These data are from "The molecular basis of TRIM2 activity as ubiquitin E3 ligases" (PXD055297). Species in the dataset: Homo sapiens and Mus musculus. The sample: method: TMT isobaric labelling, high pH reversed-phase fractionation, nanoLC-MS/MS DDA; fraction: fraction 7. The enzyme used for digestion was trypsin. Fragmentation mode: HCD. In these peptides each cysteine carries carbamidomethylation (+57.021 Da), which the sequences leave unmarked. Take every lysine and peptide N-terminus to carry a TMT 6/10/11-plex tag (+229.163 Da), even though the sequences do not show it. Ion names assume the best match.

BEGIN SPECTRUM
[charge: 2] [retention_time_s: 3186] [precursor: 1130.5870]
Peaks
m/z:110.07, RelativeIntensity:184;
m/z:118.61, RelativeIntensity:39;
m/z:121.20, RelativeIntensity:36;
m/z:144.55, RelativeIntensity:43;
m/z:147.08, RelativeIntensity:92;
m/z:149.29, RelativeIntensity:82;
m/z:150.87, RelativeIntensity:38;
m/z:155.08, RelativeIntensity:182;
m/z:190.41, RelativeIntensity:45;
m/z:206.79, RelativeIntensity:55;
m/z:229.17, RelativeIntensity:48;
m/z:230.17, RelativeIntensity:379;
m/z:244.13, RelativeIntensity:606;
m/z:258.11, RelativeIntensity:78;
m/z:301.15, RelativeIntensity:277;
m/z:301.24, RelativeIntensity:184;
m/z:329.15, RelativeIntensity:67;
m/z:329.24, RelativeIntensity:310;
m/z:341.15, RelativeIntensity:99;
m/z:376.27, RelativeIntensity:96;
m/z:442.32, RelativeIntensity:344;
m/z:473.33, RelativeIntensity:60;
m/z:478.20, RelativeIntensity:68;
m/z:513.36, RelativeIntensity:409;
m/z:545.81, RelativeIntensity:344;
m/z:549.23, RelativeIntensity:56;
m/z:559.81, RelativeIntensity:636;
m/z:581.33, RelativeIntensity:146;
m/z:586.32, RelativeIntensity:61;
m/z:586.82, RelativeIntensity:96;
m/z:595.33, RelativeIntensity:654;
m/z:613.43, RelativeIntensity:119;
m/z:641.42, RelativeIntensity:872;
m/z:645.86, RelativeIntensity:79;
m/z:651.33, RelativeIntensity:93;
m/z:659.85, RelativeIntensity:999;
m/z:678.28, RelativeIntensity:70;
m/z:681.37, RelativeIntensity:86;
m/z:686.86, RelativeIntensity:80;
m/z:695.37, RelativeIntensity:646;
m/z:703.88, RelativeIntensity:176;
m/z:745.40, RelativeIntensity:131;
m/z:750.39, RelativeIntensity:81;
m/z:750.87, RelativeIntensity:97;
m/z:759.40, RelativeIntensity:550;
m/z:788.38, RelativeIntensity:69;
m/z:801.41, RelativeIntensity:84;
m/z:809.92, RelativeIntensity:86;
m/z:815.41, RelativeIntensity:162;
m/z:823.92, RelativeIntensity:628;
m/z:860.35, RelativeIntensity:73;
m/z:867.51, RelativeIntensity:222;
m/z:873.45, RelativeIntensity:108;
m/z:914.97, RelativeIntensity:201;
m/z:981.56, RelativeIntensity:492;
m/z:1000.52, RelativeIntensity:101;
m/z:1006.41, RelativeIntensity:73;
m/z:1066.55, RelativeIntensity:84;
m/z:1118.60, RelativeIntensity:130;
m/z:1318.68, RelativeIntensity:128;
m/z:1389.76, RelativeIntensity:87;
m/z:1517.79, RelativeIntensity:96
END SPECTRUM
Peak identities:
659.85 b(10)²⁺
641.42 b(4)
595.33 b(9)²⁺
695.37 b(11)²⁺
823.92 b(13)²⁺
244.13 y(2)
759.40 b(12)²⁺
981.56 b(7)
513.36 b(3)
230.17 intact tag
442.32 b(2)
329.24 b(1)
301.15 y(3)
867.51 b(6)
914.97 b(15)-H2O²⁺
110.07 imm(H)
301.24 a(1)
155.08 int(GP)
815.41 b(13)-NH3²⁺
1118.60 b(8)
1318.68 b(10)
613.43 a(4)
873.45 b(14)²⁺
1000.52 b(17)-NH3²⁺
341.15 int(PEN)
1517.79 b(12)
586.82 b(9)-NH3²⁺
651.33 b(10)-NH3²⁺
147.08 y(1)
750.39 b(12)-H2O²⁺
686.86 b(11)-NH3²⁺
258.11 int(QE)
678.28 int(PENHAE)
478.20 int(PENH)
329.15 int(EAQ)
586.32 b(9)-H2O²⁺
Matches:
1. VIAQPENHAEAQEVTIGPQ (0.99)
Precursor mass error: -4.6 ppm | Share of listed intensity explained: 78% | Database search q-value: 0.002 | Source protein: Nectin-2 (Nectin2, P32507) | Cleavage: one end was not made by the enzyme | Residues whose order the peaks leave open: P5-E6, T15-I16